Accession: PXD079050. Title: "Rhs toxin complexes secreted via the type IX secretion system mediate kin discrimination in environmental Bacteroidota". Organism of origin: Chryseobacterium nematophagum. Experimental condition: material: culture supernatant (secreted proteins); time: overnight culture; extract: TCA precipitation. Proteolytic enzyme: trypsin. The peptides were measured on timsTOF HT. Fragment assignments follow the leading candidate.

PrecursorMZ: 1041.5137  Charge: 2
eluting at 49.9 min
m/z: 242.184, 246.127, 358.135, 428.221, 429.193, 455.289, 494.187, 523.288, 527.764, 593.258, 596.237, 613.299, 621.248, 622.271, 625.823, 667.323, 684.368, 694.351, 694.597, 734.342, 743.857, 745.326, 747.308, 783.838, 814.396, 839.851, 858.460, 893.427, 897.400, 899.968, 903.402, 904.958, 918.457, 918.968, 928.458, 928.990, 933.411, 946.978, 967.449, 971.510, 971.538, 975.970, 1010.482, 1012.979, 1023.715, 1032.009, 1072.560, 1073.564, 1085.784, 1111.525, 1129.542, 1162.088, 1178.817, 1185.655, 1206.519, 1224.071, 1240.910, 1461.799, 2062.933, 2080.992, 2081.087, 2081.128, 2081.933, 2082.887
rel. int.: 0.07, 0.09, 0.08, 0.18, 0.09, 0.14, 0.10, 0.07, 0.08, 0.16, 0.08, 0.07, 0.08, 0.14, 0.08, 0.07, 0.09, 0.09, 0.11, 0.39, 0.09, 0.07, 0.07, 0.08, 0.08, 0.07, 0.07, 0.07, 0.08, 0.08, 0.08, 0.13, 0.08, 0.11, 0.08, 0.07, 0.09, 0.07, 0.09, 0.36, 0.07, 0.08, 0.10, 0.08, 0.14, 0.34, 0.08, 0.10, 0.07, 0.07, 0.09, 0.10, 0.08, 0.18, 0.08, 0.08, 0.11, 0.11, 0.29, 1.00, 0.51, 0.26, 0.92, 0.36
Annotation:
| m/z | ion |
|---|---|
| 593.258 | a5 |
| 621.248 | b5 |
| 734.342 | b6 |
| 897.400 | b7 |
| 971.510 | y9 |
| 975.970 | y17-NH3 2+ |
| 1010.482 | b8 |
| 1072.560 | y10 |
| 1111.525 | b9 |
| 1185.655 | y11 |
| 1461.799 | y13 |
Plausible peptides: {"NYDEVIYLTPDGVTLNQK": "good"}
Modified residues: none
Elemental formula: C93H144N22O32
Calculated monoisotopic mass: 2081.0317 Da
Precursor error: -9.1 ppm
Share of listed intensity explained: 18%